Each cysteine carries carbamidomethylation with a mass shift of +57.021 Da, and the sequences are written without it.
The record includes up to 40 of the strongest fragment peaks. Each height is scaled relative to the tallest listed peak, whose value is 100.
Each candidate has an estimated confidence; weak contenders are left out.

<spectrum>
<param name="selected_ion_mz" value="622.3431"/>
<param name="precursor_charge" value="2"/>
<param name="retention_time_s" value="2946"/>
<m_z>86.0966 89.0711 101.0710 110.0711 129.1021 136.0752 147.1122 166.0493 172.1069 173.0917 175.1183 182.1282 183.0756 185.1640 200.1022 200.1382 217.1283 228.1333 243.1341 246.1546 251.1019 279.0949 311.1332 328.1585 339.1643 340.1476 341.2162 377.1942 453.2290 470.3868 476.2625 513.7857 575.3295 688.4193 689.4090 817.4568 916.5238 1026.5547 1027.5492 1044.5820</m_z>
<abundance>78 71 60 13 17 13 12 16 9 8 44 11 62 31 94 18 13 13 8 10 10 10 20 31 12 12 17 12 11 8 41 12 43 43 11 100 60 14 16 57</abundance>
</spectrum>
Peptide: AQQVELVVMAR
Confidence: 99%
Alternative assignments: none found
Elemental formula: C53H94N16O16S
Calculated mass: 1242.6754 Da
Error: -3.0 ppm
Intensity explained: 73%
Cleavages seen: 9 of 10
Protein: Formyltetrahydrofolate deformylase (purU, A0A0K2G6V3)
Position in protein: 166-176
Neutral mass: 1242.672 Da
Peak assignments:
ion	m/z
y1	175.1183
y2	246.1546
y3	377.1942
y4	476.2625
y5	575.3295
y6	688.4193
y7	817.4568
y8	916.5238
y9	1044.5820
b2	200.1022
b3	328.1585
y9-17	1027.5492
y9-18(2+)	513.7857
b2-17	183.0756
b3-17	311.1332
a2	172.1069
QV-28 internal	200.1382
QV internal	228.1333
EL internal	243.1341
imm. L/I	86.0966
imm. Q	101.0710

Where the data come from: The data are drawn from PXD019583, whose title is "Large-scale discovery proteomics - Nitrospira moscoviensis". Sample organism: Nitrospira moscoviensis. Experimental condition: run type: fraction series; strain: M-1; genome: NZ_CP011801.1; material: cells; medium: NOB mineral salts medium with nitrite; setting: membrane bioreactor, steady state; extract: soluble protein fraction, high pH reversed-phase fractionated; fraction: high pH fraction 8. Proteins were subjected to digestion with trypsin. The data come from Q Exactive.